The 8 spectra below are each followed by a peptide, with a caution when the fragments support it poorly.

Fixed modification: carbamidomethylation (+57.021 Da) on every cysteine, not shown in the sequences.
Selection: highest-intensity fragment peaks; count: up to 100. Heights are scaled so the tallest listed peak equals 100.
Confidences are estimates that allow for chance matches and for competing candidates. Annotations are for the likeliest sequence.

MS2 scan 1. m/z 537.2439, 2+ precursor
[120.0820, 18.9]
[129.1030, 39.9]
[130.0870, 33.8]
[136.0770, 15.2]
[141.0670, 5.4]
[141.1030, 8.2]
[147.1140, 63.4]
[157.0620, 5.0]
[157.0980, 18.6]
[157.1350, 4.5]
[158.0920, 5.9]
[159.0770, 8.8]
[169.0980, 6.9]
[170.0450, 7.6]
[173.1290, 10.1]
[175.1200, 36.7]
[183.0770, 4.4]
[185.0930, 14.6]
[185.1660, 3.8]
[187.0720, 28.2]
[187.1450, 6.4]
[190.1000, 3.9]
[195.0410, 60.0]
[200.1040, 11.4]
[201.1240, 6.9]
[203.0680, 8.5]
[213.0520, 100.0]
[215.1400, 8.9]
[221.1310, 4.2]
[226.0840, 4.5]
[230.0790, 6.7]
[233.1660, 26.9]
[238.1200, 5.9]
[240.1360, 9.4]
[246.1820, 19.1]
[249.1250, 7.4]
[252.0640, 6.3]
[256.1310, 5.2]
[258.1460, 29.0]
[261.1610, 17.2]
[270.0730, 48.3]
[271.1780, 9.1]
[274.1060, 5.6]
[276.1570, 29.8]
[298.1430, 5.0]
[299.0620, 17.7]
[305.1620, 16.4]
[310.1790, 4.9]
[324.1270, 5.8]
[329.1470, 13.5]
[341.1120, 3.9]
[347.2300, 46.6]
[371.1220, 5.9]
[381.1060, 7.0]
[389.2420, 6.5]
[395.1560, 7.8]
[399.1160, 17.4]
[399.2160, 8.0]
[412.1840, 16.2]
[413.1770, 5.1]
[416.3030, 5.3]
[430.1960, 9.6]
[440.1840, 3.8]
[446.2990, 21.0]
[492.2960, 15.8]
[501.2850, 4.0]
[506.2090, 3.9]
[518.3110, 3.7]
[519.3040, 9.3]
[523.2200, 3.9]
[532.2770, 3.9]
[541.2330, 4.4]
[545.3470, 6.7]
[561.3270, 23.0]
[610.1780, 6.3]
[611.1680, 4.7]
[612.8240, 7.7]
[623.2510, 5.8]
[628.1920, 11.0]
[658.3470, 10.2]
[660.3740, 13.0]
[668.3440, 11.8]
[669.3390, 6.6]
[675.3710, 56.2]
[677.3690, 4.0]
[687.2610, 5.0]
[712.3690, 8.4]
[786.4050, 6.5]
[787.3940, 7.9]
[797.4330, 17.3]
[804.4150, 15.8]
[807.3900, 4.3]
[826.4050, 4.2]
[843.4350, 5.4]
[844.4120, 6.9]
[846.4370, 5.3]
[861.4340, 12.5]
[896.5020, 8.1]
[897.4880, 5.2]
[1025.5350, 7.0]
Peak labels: y1 +K 147.1140, y2 +V 246.1820, y3 +T 347.2300, y4 +V 446.2990, y5 +D 561.3270, y6 +N 675.3710, y7 +E 804.4150, y8 +G 861.4340, b2 +DN[-17.0265] 213.0520, b3 +G 270.0730, b4 +E 399.1160, b6 +ND 628.1920, y1-H2O 129.1030, y1-NH3 130.0870, y6-NH3 658.3470, y7-H2O 786.4050, y7-NH3 787.3940, y8-NH3 844.4120, b2-H2O 195.0410, b3-H2O 252.0640, b4-H2O 381.1060, b6-H2O 610.1780, a4 371.1220, internal GE-CO 159.0770, internal VT-CO 173.1290, internal GE 187.0720, internal VT 201.1240, internal ND 230.0790, internal NDV 329.1470, internal NDVT 430.1960
Likeliest peptide: DN[-17.0265]GENDVTVK (prob. 75%)
Measured neutral mass: 1072.473 Da

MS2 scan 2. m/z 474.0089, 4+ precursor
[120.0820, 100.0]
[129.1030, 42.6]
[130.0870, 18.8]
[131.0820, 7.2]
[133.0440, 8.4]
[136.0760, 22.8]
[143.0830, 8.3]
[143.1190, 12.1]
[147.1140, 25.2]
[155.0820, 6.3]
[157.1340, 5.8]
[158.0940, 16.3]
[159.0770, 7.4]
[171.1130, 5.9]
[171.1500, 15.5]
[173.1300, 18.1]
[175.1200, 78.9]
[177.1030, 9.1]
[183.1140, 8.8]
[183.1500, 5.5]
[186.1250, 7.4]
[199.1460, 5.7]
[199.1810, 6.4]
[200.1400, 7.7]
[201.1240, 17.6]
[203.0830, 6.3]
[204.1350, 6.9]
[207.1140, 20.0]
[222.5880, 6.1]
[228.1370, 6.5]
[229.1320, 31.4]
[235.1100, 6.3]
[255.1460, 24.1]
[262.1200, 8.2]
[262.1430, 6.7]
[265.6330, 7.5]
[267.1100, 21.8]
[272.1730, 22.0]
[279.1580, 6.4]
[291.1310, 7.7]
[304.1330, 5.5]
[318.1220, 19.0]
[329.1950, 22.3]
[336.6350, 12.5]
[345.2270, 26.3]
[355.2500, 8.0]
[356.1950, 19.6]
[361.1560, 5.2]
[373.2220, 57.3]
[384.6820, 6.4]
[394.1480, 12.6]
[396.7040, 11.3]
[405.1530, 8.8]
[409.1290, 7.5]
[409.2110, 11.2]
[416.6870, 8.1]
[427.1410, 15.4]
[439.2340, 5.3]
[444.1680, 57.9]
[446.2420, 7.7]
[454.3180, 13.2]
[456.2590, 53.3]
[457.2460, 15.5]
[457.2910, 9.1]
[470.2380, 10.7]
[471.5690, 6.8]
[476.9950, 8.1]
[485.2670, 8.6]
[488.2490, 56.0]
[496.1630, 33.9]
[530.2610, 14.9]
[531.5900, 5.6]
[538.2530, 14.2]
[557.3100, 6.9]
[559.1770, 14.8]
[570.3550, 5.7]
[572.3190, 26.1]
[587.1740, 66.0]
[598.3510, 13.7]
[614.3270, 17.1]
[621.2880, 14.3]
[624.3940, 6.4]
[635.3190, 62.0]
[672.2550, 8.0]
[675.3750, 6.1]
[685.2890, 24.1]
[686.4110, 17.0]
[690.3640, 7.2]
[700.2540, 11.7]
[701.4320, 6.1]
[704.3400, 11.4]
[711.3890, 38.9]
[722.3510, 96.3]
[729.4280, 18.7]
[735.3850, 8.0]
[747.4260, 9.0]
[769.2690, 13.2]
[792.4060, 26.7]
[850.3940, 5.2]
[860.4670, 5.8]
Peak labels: y1 +R 175.1200, y2 +P 272.1730, y4 +GK 457.2910, y5 +N[+0.9840] 572.3190, y6 +Y 735.3850, y7 +G 792.4060, y7²⁺ 396.7040, y8²⁺ +V 446.2420, b3 +RVV 355.2500, b4 +V 454.3180, b7 +TSS 729.4280, b8 +M 860.4670, y1-NH3 158.0940, y2-NH3 255.1460, b6-H2O 624.3940, b9-H2O²⁺ 457.2460, a7 701.4320, immonium Y 136.0760
Likeliest peptide: RVVVTSSMAAVGYN[+0.9840]GKPR (prob. 95%)
Monoisotopic mass: 1891.9938 Da
Measured neutral mass: 1892.006 Da

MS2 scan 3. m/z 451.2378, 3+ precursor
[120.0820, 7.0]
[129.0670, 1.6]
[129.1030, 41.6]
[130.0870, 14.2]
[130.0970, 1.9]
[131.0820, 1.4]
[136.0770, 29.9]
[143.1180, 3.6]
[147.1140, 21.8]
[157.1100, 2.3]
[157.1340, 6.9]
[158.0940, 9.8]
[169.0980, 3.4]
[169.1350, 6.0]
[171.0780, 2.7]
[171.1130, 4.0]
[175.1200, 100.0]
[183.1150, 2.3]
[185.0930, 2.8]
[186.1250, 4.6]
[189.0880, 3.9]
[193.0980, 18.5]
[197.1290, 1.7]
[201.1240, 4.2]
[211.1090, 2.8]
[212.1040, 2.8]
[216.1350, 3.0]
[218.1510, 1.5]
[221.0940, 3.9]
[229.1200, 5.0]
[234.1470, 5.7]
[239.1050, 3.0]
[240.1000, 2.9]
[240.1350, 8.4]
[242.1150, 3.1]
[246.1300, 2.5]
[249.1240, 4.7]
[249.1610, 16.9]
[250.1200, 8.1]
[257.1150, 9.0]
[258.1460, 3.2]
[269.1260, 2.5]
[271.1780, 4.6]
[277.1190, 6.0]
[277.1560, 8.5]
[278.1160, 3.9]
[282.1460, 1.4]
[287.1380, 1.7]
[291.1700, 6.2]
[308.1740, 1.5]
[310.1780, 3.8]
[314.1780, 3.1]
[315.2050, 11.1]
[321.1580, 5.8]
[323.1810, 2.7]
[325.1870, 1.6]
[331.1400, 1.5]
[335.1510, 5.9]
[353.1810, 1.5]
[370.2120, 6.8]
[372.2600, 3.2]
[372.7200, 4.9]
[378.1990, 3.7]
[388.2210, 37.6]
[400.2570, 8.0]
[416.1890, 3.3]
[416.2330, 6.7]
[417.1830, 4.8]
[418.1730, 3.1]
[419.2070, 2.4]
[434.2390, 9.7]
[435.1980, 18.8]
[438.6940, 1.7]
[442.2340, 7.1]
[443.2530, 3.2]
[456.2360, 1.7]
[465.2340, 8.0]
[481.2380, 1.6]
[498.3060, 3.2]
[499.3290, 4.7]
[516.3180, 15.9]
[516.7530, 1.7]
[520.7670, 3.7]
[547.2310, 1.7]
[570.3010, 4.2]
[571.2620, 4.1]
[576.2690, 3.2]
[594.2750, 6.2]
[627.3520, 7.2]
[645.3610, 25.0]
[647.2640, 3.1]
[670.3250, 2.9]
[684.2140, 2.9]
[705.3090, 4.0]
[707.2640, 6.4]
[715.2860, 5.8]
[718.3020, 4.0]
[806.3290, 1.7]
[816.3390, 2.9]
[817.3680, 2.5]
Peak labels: y1 +K 147.1140, y2 +S 234.1470, y3 +G 291.1700, y4 +S 378.1990, y5 +S 465.2340, y6 +E 594.2750, b4 400.2570, b5 +V 499.3290, y1-H2O 129.1030, y1-NH3 130.0870, y2-H2O 216.1350, y6-H2O 576.2690, y7-NH3 705.3090, y8-H2O²⁺ 417.1830, b2-NH3 183.1150, b7-NH3²⁺ 370.2120, b8-H2O²⁺ 434.2390
Likeliest peptide: KASIVEQESSGSK selected as M+2 (prob. 90%)
Monoisotopic mass: 1348.6834 Da
Measured neutral mass: 1350.692 Da (M+2 peak)

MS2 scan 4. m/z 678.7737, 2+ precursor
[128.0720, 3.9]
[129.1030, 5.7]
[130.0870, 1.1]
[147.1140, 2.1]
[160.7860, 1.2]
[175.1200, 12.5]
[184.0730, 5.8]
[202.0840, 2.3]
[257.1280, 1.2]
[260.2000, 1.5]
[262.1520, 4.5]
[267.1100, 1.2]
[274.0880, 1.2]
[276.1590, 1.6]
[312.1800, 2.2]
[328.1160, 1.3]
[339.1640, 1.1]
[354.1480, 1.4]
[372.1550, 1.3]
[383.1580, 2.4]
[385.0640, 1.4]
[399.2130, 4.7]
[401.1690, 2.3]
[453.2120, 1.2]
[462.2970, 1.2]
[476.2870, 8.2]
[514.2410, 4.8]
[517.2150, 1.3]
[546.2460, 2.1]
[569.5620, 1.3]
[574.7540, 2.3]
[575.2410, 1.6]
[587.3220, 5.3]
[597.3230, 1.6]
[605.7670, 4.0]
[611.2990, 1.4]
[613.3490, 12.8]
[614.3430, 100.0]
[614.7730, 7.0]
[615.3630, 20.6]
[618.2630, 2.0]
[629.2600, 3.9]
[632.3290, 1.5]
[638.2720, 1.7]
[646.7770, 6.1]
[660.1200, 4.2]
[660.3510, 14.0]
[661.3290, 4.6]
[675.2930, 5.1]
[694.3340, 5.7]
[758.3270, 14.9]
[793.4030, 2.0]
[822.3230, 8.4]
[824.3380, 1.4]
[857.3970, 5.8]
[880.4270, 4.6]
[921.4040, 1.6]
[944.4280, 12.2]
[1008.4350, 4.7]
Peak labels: y1 +R 175.1200, y2 +H 312.1800, y3 +S 399.2130, y6 +M[+31.9898]EM 822.3230, y7 +V 921.4040, y8 +S 1008.4350, b3 +GSG 202.0840, b3-H2O 184.0730, b5-CH4SO 372.1550, b6-H2O 517.2150, precursor-CH4SO²⁺ 646.7770
Likeliest peptide: GSGM[+15.9949]SVM[+31.9898]EMSHR (prob. 25%); or GSGM[+15.9949]SVMEM[+31.9898]SHR (prob. 15%)
Measured neutral mass: 1355.533 Da

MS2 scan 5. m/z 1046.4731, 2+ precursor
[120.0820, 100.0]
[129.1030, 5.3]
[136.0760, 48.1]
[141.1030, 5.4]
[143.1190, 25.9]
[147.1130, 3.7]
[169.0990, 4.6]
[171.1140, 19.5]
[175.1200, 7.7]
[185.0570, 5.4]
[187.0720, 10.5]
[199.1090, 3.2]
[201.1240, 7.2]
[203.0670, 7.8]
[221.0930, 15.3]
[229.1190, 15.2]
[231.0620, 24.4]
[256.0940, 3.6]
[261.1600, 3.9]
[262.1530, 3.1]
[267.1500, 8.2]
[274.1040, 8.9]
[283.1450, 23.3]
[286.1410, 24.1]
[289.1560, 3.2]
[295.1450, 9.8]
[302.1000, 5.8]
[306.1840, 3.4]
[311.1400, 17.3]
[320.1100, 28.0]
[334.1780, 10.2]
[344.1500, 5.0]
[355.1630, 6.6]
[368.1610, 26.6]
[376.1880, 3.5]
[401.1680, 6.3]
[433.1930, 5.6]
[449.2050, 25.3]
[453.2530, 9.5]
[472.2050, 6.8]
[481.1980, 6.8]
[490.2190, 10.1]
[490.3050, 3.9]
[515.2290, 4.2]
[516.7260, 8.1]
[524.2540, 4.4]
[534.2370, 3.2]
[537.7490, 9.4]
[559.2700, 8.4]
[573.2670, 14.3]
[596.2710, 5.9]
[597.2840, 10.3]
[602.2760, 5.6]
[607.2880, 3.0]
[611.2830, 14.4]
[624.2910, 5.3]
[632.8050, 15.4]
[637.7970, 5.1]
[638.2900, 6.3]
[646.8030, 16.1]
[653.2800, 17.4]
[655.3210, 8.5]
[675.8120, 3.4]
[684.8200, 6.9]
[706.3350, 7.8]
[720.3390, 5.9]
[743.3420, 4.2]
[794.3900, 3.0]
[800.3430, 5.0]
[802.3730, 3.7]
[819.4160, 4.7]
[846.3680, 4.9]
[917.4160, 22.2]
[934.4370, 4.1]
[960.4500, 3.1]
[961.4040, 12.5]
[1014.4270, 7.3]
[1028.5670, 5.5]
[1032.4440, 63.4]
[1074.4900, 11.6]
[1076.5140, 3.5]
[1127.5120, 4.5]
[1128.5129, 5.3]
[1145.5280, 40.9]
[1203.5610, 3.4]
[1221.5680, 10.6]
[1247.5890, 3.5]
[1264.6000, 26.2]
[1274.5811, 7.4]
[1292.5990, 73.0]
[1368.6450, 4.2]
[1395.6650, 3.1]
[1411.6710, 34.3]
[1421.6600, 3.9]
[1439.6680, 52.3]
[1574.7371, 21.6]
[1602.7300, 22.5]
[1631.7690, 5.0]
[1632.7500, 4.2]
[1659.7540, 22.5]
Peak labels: y3 +DS[+27.9949]A 320.1100, y4 +I 433.1930, y5 +G 490.2190, y6 +Y 653.2800, y7 +F 800.3430, b2 +AP 169.0990, b6 655.3210, b8 +FD 917.4160, b9 +D 1032.4440, b9²⁺ 516.7260, b10 +L 1145.5280, b10²⁺ 573.2670, b11 +F 1292.5990, b11²⁺ 646.8030, b12 +F 1439.6680, b12²⁺ 720.3390, b13 +Y 1602.7300, b14 +G 1659.7540, y2-H2O 187.0720, y3-H2O 302.1000, y5-H2O 472.2050, y14-NH3²⁺ 846.3680, b6-NH3 638.2900, b9-H2O 1014.4270, b10-H2O 1127.5120, b10-NH3 1128.5129, b11-H2O 1274.5811, b11-H2O²⁺ 637.7970, b12-H2O 1421.6600, a2 141.1030, a11 1264.6000, a12 1411.6710, a13 1574.7371, internal GI-CO 143.1190, internal GI 171.1140, internal PT 199.1090, internal DL-CO 201.1240, internal DD-CO 203.0670, internal YG 221.0930, internal DL 229.1190, internal DD 231.0620, internal LF 261.1600, internal FF-CO 267.1500, internal FY-CO 283.1450, internal GID 286.1410, internal FF 295.1450, internal FY 311.1400, internal YGI 334.1780, internal DDL 344.1500, internal FYG 368.1610, internal DLF 376.1880, internal GIDS[+27.9949] 401.1680, internal YGID 449.2050, internal FFYG 515.2290, internal DRFD 534.2370, immonium F 120.0820, immonium Y 136.0760
Likeliest peptide: APTNDRFDDLFFYGIDS[+27.9949]A (prob. 85%)
Monoisotopic mass: 2090.9222 Da
Measured neutral mass: 2090.932 Da

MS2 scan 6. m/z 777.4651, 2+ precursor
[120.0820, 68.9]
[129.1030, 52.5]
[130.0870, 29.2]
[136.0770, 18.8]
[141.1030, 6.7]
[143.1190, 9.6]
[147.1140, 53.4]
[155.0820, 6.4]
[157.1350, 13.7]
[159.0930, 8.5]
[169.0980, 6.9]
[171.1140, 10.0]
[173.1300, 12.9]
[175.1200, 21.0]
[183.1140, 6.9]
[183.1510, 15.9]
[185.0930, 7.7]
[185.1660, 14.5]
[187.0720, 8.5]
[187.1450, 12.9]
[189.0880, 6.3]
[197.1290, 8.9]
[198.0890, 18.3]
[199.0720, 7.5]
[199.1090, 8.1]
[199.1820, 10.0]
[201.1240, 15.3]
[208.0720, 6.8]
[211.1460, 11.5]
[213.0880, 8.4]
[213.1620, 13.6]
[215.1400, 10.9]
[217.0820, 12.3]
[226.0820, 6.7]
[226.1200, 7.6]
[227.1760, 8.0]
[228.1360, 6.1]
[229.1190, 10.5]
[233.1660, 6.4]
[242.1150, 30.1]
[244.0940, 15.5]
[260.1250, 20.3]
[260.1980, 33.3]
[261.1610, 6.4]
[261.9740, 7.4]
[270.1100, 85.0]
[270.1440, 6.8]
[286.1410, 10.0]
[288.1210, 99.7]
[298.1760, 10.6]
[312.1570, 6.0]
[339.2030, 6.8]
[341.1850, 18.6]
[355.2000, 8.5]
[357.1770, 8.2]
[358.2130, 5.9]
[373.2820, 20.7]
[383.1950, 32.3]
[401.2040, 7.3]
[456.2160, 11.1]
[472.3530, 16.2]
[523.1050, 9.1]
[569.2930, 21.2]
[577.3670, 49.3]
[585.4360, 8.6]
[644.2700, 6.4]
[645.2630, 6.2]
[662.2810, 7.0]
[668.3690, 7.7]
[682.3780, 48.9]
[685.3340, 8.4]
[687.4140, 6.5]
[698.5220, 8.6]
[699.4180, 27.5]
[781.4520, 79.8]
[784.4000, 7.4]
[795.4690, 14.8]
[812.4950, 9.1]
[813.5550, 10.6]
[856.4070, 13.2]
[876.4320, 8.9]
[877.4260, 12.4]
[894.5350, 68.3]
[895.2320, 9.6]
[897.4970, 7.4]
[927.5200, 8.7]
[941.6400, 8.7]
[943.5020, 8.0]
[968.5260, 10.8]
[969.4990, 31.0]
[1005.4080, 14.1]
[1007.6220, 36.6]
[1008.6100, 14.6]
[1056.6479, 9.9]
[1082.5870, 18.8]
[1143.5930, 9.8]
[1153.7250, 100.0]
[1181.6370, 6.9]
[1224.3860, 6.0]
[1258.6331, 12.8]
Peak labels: y1 +K 147.1140, y2 +I 260.1980, y3 +L 373.2820, y4 +V 472.3530, y5 +L 585.4360, y6 +I 698.5220, y7 +D 813.5550, y8 +K 941.6400, y10 +PD 1153.7250, y10²⁺ 577.3670, b2 +[+27.9949]-TG 187.0720, b3 +T 288.1210, b4 +I 401.2040, b8 856.4070, b9 +I 969.4990, b10 +L 1082.5870, b11 +V 1181.6370, y1-H2O 129.1030, y1-NH3 130.0870, b3-H2O 270.1100, b4-H2O 383.1950, a3 260.1250, internal PDK 341.1850, internal PDKDI 569.2930, internal PDKDIL 682.3780
Likeliest peptide: [+27.9949]-TGTIPDKDILVLIK (prob. 75%); or T[+27.9949]GTIPDKDILVLIK (prob. 15%)
Protein: S-adenosylmethionine synthase 3 (METK3, Q9SJL8)
Position in protein: 325-338
Organism: Arabidopsis thaliana
Measured neutral mass: 1552.916 Da

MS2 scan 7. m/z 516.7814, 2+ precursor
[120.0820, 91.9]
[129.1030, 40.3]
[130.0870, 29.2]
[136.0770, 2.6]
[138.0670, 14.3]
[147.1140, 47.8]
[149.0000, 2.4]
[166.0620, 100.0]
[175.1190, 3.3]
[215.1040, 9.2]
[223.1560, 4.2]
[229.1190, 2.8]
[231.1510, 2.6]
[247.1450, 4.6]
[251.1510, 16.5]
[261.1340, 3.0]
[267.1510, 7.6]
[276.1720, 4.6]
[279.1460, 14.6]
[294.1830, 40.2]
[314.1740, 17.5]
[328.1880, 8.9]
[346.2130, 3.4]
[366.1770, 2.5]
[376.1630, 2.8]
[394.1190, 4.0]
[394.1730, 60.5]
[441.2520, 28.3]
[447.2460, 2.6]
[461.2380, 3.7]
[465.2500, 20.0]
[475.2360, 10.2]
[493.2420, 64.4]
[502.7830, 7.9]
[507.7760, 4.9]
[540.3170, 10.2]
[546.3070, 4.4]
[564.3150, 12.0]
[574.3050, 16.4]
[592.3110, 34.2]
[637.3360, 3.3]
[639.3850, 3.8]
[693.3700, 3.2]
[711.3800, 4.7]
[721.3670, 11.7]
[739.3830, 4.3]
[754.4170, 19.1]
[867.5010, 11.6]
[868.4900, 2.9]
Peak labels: y1 +K 147.1140, y2 +F 294.1830, y3 +F 441.2520, y4 +V 540.3170, y5 +V 639.3850, y6 +D 754.4170, y7 +L 867.5010, b1 +[+27.9949]-H 166.0620, b2 +L 279.1460, b3 +D 394.1730, b4 +V 493.2420, b5 +V 592.3110, b6 +F 739.3830, y1-H2O 129.1030, y1-NH3 130.0870, y2-H2O 276.1720, b2-H2O 261.1340, b3-H2O 376.1630, b4-H2O 475.2360, b5-H2O 574.3050, b6-H2O 721.3670, a1 138.0670, a2 251.1510, a3 366.1770, a4 465.2500, a5 564.3150, precursor-H2O²⁺ 507.7760, internal DV 215.1040, internal LD 229.1190, internal VF 247.1450, internal DVV 314.1740, internal LDV 328.1880, internal VVF 346.2130, internal DVVF 461.2380, immonium F 120.0820
Likeliest peptide: [+27.9949]-HLDVVFFK (prob. 90%)
Monoisotopic mass: 1031.5440 Da
Protein: Thioredoxin H3 (TRX3, Q42403)
Position in protein: 56-63
Organism: Arabidopsis thaliana
Measured neutral mass: 1031.548 Da

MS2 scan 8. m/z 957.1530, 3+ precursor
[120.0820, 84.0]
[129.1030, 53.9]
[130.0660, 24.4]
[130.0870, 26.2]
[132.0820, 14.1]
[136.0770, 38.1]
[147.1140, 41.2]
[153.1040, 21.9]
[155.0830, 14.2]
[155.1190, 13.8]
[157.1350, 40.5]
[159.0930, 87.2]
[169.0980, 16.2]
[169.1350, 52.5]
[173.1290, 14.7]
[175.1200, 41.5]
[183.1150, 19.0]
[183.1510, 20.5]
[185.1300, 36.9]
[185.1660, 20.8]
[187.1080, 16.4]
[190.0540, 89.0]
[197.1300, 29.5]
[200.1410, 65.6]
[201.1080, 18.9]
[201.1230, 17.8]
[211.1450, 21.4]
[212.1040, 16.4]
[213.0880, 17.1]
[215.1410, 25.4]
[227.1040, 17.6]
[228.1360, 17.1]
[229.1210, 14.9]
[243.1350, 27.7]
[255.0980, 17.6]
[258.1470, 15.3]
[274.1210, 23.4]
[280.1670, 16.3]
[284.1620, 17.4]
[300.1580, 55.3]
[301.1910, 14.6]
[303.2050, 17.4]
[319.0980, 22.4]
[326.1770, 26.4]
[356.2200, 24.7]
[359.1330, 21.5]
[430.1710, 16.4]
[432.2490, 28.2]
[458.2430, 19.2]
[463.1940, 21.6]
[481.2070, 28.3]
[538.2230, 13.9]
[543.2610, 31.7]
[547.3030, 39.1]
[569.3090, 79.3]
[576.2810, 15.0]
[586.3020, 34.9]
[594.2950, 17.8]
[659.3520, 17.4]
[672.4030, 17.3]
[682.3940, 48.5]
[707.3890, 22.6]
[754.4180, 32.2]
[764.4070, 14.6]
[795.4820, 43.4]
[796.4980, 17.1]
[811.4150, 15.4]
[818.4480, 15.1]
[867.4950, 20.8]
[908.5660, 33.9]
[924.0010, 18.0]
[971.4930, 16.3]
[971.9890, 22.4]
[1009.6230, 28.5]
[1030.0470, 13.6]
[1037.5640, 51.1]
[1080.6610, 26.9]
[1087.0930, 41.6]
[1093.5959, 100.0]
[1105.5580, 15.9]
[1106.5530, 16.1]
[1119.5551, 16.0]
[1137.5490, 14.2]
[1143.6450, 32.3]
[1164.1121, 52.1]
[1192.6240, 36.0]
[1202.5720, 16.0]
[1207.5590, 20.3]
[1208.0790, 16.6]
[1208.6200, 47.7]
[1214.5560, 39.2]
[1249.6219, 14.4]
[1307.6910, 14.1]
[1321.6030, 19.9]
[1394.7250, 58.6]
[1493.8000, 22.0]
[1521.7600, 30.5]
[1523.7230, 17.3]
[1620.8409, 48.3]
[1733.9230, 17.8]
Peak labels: y1 +K 147.1140, y3 +GV 303.2050, y4 +E 432.2490, y5 +H 569.3090, y6 +I 682.3940, y7 +L 795.4820, y8 +L 908.5660, y9 +T 1009.6230, y10 +A 1080.6610, y15 1521.7600, y16 +V 1620.8409, y17 +I 1733.9230, y18²⁺ +L 924.0010, y20²⁺ +PD 1030.0470, y24²⁺ 1164.1121, y25²⁺ +G 1192.6240, b2 +AL 185.1300, b3 +D 300.1580, b5 +WG 543.2610, b13 1249.6219, y1-H2O 129.1030, y1-NH3 130.0870, a2 157.1350, internal GPG 212.1040, internal PGGGPD 481.2070, immonium W 159.0930
Likeliest peptide: ALDWGPGGGPDLIVD[-18.0106]DGGDATLLIHEGVK (prob. 30%); or ALDWGPGGGPDLIVDD[-18.0106]GGDATLLIHEGVK (prob. 30%); or ALDWGPGGGPDLIVDDGGD[-18.0106]ATLLIHEGVK (prob. 30%)
Measured neutral mass: 2868.437 Da

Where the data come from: The specimen is from Arabidopsis thaliana. Soluble protein extracts from 6-day-old seedlings grown on plates with or without the plastid translation inhibitor lincomycin were analysed by DDA proteomics to find chloroplast transit peptide fragments. Wild type and gun1 mutants were compared; the runs here are wild type (Col-0) only. The sample was digested using trypsin. Recorded on Q Exactive.